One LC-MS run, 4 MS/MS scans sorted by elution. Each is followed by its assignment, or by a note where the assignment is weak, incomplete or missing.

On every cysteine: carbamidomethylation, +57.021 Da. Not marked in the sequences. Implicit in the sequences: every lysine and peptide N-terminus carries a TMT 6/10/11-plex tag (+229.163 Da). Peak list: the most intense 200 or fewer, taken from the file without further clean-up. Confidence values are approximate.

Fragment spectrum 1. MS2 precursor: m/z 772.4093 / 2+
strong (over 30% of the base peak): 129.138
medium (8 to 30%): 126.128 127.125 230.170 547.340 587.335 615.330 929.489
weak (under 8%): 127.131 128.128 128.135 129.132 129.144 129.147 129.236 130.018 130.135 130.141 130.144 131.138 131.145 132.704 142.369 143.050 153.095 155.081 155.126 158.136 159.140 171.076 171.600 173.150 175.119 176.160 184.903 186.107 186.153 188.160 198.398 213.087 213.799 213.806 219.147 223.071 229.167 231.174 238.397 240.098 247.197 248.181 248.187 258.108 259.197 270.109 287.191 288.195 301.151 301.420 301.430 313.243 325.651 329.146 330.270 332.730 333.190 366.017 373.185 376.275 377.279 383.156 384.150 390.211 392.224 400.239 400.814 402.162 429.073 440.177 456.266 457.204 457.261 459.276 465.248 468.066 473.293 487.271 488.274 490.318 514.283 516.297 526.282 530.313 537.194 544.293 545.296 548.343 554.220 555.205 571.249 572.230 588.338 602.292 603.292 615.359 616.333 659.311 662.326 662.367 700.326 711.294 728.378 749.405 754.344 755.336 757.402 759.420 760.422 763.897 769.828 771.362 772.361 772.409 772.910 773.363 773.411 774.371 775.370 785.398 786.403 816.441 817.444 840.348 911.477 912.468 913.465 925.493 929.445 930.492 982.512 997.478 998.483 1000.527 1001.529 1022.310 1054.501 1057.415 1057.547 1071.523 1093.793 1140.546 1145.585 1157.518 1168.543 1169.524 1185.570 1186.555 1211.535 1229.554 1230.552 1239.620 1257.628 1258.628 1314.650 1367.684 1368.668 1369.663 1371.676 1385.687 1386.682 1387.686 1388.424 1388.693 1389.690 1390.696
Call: GP[Oxidation]SGAP[Oxidation]GPDGNK (prob. 0.90)
Precursor neutral mass: 1542.804 Da
Assignments:
  376.275 y1 +K
  490.318 y2 +N
  547.340 y3 +G
  662.367 y4 +D
  759.420 y5 +P
  816.441 y6 +G
  929.489 y7 +P[Oxidation]
  465.248 y7^2
  1000.527 y8 +A
  1057.547 y9 +G
  1257.628 y11 +P[Oxidation]S
  287.191 b1 +G
  400.239 b2 +P[Oxidation]
  487.271 b3 +S
  544.293 b4 +G
  615.330 b5 +A
  728.378 b6 +P[Oxidation]
  785.398 b7 +G
  997.478 b9 +PD
  1054.501 b10 +G
  1168.543 b11 +N
  473.293 y2-NH3
  530.313 y3-NH3
  911.477 y7-H2O
  912.468 y7-NH3
  982.512 y8-H2O
  1239.620 y11-H2O
  526.282 b4-H2O
  259.197 a1
  459.276 a3
  516.297 a4
  587.335 a5
  757.402 a7
  1140.546 a11
  763.897 p-NH3^2
  772.409 p^2
  155.081 internal GP
  171.076 internal P[Oxidation]G
  213.087 internal PD
  240.098 internal P[Oxidation]SG-H2O
  258.108 internal P[Oxidation]SG
  270.109 internal GPD
  329.146 internal P[Oxidation]SGA
  383.156 internal P[Oxidation]GPD
  384.150 internal PDGN
  440.177 internal P[Oxidation]GPDG
  554.220 internal P[Oxidation]GPDGN
  230.170 tag ion
  126.128 reporter ion
  127.125 reporter ion
  127.131 reporter ion
  128.128 reporter ion
  128.135 reporter ion
  129.132 reporter ion
  129.138 reporter ion
  129.144 reporter ion
  130.135 reporter ion
  130.141 reporter ion
  130.144 reporter ion
  131.138 reporter ion
  131.145 reporter ion
  231.174 tag ion 13C
  288.195 b1 13C
  377.279 y1 13C
  488.274 b3 13C
  545.296 b4 13C
  548.343 y3 13C
  588.338 a5 13C
  616.333 b5 13C
  760.422 y5 13C
  772.910 p^2 13C
  773.411 p^2 13C2
  786.403 b7 13C
  817.444 y6 13C
  913.465 y7-NH3 13C
  930.492 y7 13C
  998.483 b9 13C
  1001.529 y8 13C
  1258.628 y11 13C

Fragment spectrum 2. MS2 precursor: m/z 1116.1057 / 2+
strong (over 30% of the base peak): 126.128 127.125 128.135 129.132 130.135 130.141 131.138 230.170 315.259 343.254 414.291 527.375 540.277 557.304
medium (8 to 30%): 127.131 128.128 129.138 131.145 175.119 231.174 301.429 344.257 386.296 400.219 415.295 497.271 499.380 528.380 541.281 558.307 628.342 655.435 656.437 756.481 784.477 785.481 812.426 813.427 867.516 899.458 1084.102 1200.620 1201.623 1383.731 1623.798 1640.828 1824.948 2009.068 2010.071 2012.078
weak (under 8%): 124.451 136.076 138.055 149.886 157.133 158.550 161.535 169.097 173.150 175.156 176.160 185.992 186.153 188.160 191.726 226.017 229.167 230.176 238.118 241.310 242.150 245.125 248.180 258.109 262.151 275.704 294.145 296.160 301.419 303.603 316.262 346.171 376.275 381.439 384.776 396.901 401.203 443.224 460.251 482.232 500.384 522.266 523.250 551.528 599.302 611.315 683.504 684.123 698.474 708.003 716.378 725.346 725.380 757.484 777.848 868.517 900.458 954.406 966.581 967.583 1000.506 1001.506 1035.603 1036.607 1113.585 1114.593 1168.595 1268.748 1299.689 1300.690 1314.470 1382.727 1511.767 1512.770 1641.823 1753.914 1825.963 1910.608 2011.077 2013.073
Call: LAIQEM[Oxidation]VSLTSPSAPPTSR at M+1 (prob. 0.99)
Precursor neutral mass: 2230.197 Da (M+1 peak)
Assignments:
  175.119 y1 +R
  262.151 y2 +S
  460.251 y4 +PT
  557.304 y5 +P
  628.342 y6 +A
  812.426 y8 +PS
  899.458 y9 +S
  1000.506 y10 +T
  1113.585 y11 +L
  1200.620 y12 +S
  1299.689 y13 +V
  343.254 b1 +L
  414.291 b2 +A
  527.375 b3 +I
  655.435 b4 +Q
  784.477 b5 +E
  245.125 y2-NH3
  346.171 y3-NH3
  443.224 y4-NH3
  540.277 y5-NH3
  611.315 y6-NH3
  1382.727 y14-CH4SO
  1511.767 y15-CH4SO
  867.516 b6-CH4SO
  966.581 b7-CH4SO
  1753.914 b15-NH3
  315.259 a1
  386.296 a2
  499.380 a3
  756.481 a5
  169.097 internal AP
  242.150 internal IQ
  258.109 internal QE
  296.160 internal PPT
  230.170 tag ion
  126.128 reporter ion
  127.125 reporter ion
  127.131 reporter ion
  128.128 reporter ion
  128.135 reporter ion
  129.132 reporter ion
  129.138 reporter ion
  130.135 reporter ion
  130.141 reporter ion
  131.138 reporter ion
  131.145 reporter ion
  231.174 tag ion 13C
  316.262 a1 13C
  344.257 b1 13C
  415.295 b2 13C
  500.384 a3 13C
  528.380 b3 13C
  541.281 y5-NH3 13C
  558.307 y5 13C
  656.437 b4 13C
  757.484 a5 13C
  785.481 b5 13C
  813.427 y8 13C
  868.517 b6-CH4SO 13C
  900.458 y9 13C
  967.583 b7-CH4SO 13C
  1001.506 y10 13C
  1114.593 y11 13C
  1201.623 y12 13C
  1300.690 y13 13C
  1383.731 y14-CH4SO 13C
  1512.770 y15-CH4SO 13C

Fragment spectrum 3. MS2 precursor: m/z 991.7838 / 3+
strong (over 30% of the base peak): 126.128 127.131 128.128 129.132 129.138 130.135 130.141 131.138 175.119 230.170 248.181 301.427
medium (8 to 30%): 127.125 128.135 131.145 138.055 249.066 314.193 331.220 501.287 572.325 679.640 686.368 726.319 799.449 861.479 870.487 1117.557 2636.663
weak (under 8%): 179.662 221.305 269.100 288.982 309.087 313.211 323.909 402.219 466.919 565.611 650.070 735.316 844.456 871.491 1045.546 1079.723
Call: GDVAGGLAM[Oxidation]DIDNCSVMAVDCEDRR at M+2 (prob. 0.55); or GDVAGGLAMDIDNCSVM[Oxidation]AVDCEDRR at M+2 (prob. 0.35)
Too few site-determining ions to place the modification firmly.
Precursor neutral mass: 2972.330 Da (M+2 peak)
Assignments under the best match:
  175.119 y1 +R
  331.220 y2 +R
  735.316 y5 +CED
  402.219 b2 +GD
  501.287 b3 +V
  572.325 b4 +A
  686.368 b6 +GG
  799.449 b7 +L
  870.487 b8 +A
  313.211 y2-H2O
  314.193 y2-NH3
  230.170 tag ion
  126.128 reporter ion
  127.125 reporter ion
  127.131 reporter ion
  128.128 reporter ion
  128.135 reporter ion
  129.132 reporter ion
  129.138 reporter ion
  130.135 reporter ion
  130.141 reporter ion
  131.138 reporter ion
  131.145 reporter ion
  871.491 b8 13C

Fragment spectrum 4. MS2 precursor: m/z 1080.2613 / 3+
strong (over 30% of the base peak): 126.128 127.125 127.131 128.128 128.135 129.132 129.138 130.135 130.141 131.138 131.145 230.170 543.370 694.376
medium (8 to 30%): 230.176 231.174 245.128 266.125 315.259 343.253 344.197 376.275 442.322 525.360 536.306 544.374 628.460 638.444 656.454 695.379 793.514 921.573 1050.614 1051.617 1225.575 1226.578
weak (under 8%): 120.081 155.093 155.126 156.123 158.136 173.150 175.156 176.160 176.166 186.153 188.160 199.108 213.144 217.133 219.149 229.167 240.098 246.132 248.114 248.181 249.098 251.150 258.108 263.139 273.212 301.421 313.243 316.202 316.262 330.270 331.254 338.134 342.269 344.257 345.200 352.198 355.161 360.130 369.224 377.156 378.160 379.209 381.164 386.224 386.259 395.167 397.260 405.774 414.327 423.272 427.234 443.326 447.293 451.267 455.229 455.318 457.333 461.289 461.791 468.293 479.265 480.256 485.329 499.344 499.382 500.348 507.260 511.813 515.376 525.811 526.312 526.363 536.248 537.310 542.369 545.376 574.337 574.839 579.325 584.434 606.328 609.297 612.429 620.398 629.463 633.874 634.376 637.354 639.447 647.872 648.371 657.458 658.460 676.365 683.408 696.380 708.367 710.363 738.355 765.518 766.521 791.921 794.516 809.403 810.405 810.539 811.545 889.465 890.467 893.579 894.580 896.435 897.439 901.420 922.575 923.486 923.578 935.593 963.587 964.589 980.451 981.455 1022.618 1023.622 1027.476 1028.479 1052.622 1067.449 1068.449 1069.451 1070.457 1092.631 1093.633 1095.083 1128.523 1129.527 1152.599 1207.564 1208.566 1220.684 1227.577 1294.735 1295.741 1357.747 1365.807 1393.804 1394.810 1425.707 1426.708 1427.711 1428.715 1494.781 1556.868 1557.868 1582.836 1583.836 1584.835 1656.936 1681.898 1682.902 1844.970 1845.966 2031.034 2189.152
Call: IVTIHQEPFVYVKPTMSDGTCK at M+1 (prob. 0.99)
Precursor neutral mass: 3237.762 Da (M+1 peak)
Assignments:
  376.275 y1 +K
  536.306 y2 +C
  637.354 y3 +T
  694.376 y4 +G
  809.403 y5 +D
  896.435 y6 +S
  1027.476 y7 +M
  1128.523 y8 +T
  1225.575 y9 +P
  1582.836 y10 +K
  791.921 y10^2
  1681.898 y11 +V
  1844.970 y12 +Y
  343.253 b1 +I
  442.322 b2 +V
  543.370 b3 +T
  656.454 b4 +I
  793.514 b5 +H
  397.260 b5^2
  921.573 b6 +Q
  461.289 b6^2
  1050.614 b7 +E
  525.811 b7^2
  574.337 b8^2 +P
  1294.735 b9 +F
  647.872 b9^2
  1393.804 b10 +V
  1556.868 b11 +Y
  676.365 y4-H2O
  1207.564 y9-H2O
  525.360 b3-H2O
  638.444 b4-H2O
  315.259 a1
  414.327 a2
  515.376 a3
  628.460 a4
  765.518 a5
  893.579 a6
  1022.618 a7
  1365.807 a10
  199.108 internal PT
  217.133 internal PF-CO
  240.098 internal QE-H2O
  245.128 internal PF
  251.150 internal IH
  258.108 internal QE
  263.139 internal VY
  266.125 internal HQ
  344.197 internal PFV
  352.198 internal TIH
  355.161 internal QEP
  377.156 internal HQE-H2O
  379.209 internal IHQ
  395.167 internal HQE
  451.267 internal VTIH
  455.318 internal KP
  457.333 internal VK
  480.256 internal TIHQ
  507.260 internal PFVY
  606.328 internal PFVYV
  620.398 internal YVK
  963.587 internal PFVYVK
  120.081 immonium F
  230.170 tag ion
  126.128 reporter ion
  127.125 reporter ion
  127.131 reporter ion
  128.128 reporter ion
  128.135 reporter ion
  129.132 reporter ion
  129.138 reporter ion
  130.135 reporter ion
  130.141 reporter ion
  131.138 reporter ion
  131.145 reporter ion
  231.174 tag ion 13C
  246.132 internal PF 13C
  316.262 a1 13C
  344.257 b1 13C
  345.200 internal PFV 13C
  378.160 internal HQE-H2O 13C
  443.326 b2 13C
  461.791 b6^2 13C
  526.312 b7^2 13C
  526.363 b3-H2O 13C
  537.310 y2 13C
  544.374 b3 13C
  545.376 b3 13C2
  574.839 b8^2 13C
  629.463 a4 13C
  639.447 b4-H2O 13C
  648.371 b9^2 13C
  657.458 b4 13C
  658.460 b4 13C2
  695.379 y4 13C
  696.380 y4 13C2
  766.521 a5 13C
  794.516 b5 13C
  810.405 y5 13C
  894.580 a6 13C
  897.439 y6 13C
  922.575 b6 13C
  923.578 b6 13C2
  964.589 internal PFVYVK 13C
  1023.622 a7 13C
  1028.479 y7 13C
  1051.617 b7 13C
  1052.622 b7 13C2
  1129.527 y8 13C
  1208.566 y9-H2O 13C
  1226.578 y9 13C
  1227.577 y9 13C2
  1295.741 b9 13C
  1394.810 b10 13C
  1557.868 b11 13C
  1583.836 y10 13C
  1584.835 y10 13C2
  1682.902 y11 13C
  1845.966 y12 13C

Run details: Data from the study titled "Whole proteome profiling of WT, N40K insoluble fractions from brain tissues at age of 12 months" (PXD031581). Taxonomy: Mus musculus. Experimental condition: run type: fraction series; material: hippocampus; time: 12 months of age; extract: RIPA-insoluble fraction (8 M urea, 2% SDS); tmt mix: wild type and N40K transgenic; fraction: 29. Protein cleavage by trypsin. MS instrument: Q Exactive HF | fragmentation: HCD.